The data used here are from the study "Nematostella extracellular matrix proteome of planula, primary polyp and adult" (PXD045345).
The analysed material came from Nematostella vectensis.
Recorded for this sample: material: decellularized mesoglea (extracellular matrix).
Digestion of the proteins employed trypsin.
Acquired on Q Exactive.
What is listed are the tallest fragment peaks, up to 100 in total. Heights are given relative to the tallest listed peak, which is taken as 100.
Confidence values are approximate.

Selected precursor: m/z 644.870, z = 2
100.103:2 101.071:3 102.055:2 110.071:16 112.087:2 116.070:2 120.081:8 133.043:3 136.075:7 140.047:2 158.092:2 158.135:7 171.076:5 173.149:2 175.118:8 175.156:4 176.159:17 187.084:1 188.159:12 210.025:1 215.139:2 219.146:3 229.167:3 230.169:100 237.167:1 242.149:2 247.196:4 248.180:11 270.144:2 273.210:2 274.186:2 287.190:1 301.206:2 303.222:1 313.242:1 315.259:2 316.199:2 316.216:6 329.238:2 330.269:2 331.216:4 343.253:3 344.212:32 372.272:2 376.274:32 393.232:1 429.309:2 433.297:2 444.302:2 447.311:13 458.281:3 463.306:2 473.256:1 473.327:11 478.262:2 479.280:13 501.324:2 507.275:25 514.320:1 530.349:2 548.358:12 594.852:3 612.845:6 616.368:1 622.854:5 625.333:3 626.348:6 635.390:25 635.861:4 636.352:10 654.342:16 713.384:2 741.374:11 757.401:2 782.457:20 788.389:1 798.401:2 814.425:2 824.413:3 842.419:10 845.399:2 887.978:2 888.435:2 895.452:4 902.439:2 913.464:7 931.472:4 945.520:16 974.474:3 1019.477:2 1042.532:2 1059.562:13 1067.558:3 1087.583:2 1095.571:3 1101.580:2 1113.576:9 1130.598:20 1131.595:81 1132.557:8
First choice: [+229.1629]-NYFSTAK[+229.1629] (prob. 99%)
Molecular formula: C54[13C]8H95N11[15N]2O16; Bond coverage: 6 of 6; Protein: CIDE-N domain-containing protein (NEMVEDRAFT_v1g157669, A7RES0); Residues: 122-128; Protein's organism: Nematostella vectensis; Neutral mass: 1287.725 Da; Residues whose order the peaks leave open: none
Peak labels: y1 = 376.274, y2 = 447.311, y3 = 548.358, y4 = 635.390, y5 = 782.457, y6 = 945.520, b1 = 344.212, b2 = 507.275, b3 = 654.342, b4 = 741.374, b5 = 842.419, b6 = 913.464, y3-H2O = 530.349, b5-H2O = 824.413, b6-H2O = 895.452, a1 = 316.216, a2 = 479.280, a3 = 626.348, a4 = 713.384, a5 = 814.425, prec-H2O²⁺ = 635.861, prec-NH3²⁺ = 636.352, immonium F = 120.081, immonium Y = 136.075, intact tag = 230.169